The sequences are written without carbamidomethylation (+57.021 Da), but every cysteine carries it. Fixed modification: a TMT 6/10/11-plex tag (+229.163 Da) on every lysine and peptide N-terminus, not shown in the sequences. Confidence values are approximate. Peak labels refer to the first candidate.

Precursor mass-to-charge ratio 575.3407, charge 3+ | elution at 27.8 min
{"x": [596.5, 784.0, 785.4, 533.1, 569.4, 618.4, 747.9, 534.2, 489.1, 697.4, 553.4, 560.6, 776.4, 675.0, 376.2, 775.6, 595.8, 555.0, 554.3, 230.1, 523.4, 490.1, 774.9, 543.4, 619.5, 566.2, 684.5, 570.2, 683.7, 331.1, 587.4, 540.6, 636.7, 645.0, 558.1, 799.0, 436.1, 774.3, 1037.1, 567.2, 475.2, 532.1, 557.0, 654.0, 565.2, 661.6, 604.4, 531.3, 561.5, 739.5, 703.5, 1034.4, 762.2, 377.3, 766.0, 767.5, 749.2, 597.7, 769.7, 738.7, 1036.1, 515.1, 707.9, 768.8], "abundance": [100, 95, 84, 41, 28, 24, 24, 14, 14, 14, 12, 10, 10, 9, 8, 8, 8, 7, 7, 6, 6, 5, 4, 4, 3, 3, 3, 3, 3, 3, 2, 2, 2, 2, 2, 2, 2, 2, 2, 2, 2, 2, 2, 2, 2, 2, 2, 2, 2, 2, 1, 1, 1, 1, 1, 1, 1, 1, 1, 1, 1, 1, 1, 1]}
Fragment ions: 376.2 is y1, 596.5 is y6 2+, 697.4 is y8 2+, 331.1 is b1, 533.1 is b3, 675.0 is b8 2+, 587.4 is y6-H2O 2+, 645.0 is y7-H2O 2+, 489.1 is b5 2+ or y2, 618.4 is y3 or b7 2+, 569.4 is precursor-H2O 3+, 377.3 is y1 M+1, 534.2 is b3 M+1
Putative peptide: TSDSKEEIK
Assignment confidence: 0.98
Mods: only the fixed ones | Error: +1.8 ppm | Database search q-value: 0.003 | Species: Mus musculus | Order not fixed by the main ion series: S2-D3, S4-I8

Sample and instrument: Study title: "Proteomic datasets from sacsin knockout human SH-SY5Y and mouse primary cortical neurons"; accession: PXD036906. The specimen is from Mus musculus. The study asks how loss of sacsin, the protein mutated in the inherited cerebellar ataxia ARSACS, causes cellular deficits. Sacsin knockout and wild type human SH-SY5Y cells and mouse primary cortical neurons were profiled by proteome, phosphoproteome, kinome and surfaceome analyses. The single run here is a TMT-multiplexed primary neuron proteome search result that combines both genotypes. Digestion of the proteins employed trypsin. Ion dissociation was performed by CID. The fragment scans are low resolution (about ±0.5 m/z).